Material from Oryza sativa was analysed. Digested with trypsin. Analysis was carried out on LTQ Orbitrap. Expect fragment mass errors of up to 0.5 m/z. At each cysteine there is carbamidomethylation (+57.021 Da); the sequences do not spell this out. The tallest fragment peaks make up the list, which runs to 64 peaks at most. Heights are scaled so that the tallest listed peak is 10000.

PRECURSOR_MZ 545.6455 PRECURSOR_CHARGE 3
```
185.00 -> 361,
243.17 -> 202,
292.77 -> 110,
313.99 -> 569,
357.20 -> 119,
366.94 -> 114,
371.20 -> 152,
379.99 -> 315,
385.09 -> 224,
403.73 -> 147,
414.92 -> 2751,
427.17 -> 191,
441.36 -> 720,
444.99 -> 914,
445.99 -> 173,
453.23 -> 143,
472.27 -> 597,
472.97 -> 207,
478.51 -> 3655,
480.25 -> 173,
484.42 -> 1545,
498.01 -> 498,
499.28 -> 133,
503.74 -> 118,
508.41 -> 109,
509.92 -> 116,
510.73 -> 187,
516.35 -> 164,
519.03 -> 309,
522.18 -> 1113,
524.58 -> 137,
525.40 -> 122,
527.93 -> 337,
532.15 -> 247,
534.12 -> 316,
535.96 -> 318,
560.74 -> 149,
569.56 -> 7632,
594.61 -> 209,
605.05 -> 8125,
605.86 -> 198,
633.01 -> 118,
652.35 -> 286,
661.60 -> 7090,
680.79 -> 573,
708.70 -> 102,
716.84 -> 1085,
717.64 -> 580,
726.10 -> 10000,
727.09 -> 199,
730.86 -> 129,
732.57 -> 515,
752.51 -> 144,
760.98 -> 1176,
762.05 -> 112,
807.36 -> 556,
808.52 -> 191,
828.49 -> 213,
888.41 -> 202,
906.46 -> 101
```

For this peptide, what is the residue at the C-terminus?
Arginine (R)

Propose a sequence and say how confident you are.
ALELAGHDLMGRPVR
Confidence: confident
Competing matches: n/a

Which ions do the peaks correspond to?
828.49 y7, 414.92 y7++, 472.27 y8++, 569.56 y10++, 379.99 y10+++, 605.05 y11++, 661.60 y12++, 441.36 y12+++, 726.10 y13++, 484.42 y13+++, 522.18 y14+++, 185.00 b2, 313.99 b3, 498.01 b5, 807.36 b8, 652.35 y12-H2O++, 716.84 y13-H2O++, 808.52 b8 13C

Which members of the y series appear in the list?
y7, y8, y10, y11, y12, y13 and y14.

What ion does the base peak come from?
m/z 726.10 is identified as y13++, representing the last 13 residues (ELAGHDLMGRPVR), charge 2+.

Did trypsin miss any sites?
It has none.

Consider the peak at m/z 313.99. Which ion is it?
Ion: b3. m/z: 313.99. Corresponds to the first 3 residues (ALE), charge 1+.